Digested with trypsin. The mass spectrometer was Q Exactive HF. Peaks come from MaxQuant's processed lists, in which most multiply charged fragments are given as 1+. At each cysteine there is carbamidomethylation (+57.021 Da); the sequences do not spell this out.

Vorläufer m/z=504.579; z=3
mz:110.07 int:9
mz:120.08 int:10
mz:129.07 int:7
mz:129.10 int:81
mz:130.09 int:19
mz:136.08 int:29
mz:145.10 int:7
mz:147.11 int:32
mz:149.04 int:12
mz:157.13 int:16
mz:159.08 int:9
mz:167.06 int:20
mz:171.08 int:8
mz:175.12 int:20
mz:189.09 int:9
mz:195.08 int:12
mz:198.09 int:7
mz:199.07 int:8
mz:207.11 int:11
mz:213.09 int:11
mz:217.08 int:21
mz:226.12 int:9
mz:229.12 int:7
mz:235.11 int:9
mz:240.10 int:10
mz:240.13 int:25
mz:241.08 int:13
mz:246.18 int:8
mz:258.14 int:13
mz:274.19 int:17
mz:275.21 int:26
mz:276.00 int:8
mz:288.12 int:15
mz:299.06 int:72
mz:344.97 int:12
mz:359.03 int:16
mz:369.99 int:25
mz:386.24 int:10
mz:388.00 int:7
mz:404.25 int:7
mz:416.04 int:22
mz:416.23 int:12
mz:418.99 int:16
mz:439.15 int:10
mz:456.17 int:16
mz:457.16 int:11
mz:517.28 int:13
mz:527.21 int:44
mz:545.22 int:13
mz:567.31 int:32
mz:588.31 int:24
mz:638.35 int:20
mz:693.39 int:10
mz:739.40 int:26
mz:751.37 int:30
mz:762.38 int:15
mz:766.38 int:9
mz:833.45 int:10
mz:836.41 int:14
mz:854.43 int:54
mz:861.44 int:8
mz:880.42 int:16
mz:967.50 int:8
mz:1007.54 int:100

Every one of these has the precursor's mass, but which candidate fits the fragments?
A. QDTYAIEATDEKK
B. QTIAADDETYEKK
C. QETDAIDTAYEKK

Option C.

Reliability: 99%
Ion assignments: 129.10 is y1-H2O, 130.09 is y1-NH3, 136.08 is imm Y, 147.11 is y1, 240.10 is b2-H2O, 241.08 is b2-NH3, 275.21 is y2, 288.12 is int(TDA), 386.24 is y3-H2O, 404.25 is y3, 456.17 is b4-H2O, 457.16 is b4-NH3, 527.21 is b5-H2O, 545.22 is b5, 567.31 is y4, 638.35 is y5, 739.40 is y6, 836.41 is y7-H2O, 854.43 is y7, 967.50 is y8